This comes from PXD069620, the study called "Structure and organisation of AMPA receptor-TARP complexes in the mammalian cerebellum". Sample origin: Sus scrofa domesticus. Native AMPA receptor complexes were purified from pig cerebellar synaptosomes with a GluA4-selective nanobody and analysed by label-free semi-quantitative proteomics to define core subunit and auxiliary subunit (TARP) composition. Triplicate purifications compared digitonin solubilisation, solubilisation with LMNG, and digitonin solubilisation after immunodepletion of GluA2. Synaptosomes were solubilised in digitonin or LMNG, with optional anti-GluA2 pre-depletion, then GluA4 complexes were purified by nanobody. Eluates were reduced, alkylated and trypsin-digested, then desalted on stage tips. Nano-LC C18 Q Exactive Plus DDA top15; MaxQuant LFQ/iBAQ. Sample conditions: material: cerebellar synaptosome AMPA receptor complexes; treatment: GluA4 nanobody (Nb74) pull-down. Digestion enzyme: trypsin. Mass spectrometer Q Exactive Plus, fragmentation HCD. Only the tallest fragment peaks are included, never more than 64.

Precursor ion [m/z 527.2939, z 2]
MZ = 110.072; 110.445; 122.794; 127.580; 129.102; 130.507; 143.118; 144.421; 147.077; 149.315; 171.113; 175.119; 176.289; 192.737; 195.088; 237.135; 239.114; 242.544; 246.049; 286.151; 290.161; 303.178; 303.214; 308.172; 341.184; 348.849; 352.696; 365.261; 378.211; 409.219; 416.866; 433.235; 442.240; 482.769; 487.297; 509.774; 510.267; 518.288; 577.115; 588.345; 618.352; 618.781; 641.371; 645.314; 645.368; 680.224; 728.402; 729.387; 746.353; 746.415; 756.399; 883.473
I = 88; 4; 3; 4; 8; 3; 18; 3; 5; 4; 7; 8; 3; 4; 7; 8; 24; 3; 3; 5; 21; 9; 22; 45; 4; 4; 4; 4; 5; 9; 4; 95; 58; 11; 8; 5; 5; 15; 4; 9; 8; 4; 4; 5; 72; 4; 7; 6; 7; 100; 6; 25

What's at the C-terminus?
Glutamine (Q)

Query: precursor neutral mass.
By the relation M = (m/z − 1.00728) × 2, M is 1052.573 Da.

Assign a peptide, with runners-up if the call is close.
AVHTGTAIRQ (99%)

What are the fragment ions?
110.07 [imm H], 143.12 [a_2], 147.08 [y_1], 171.11 [b_2], 237.14 [int. VH], 239.11 [int. HT], 286.15 [y_2-17], 290.16 [b_3-18], 303.18 [y_2], 308.17 [b_3], 409.22 [b_4], 433.24 [y_8-18(2+)], 442.24 [y_8(2+)], 482.77 [y_9-18(2+)], 487.30 [y_4], 518.29 [precursor-18(2+)], 588.35 [y_5], 645.37 [y_6], 728.40 [y_7-18], 729.39 [y_7-17], 746.42 [y_7], 883.47 [y_8]

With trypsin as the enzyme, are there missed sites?
Number missed: 1, directly after R9.

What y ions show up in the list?
y1, y2, y4, y5, y6, y7 and y8.

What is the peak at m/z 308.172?
Assignment for m/z 308.172: b_3, i.e. the first 3 residues (AVH), charge 1+.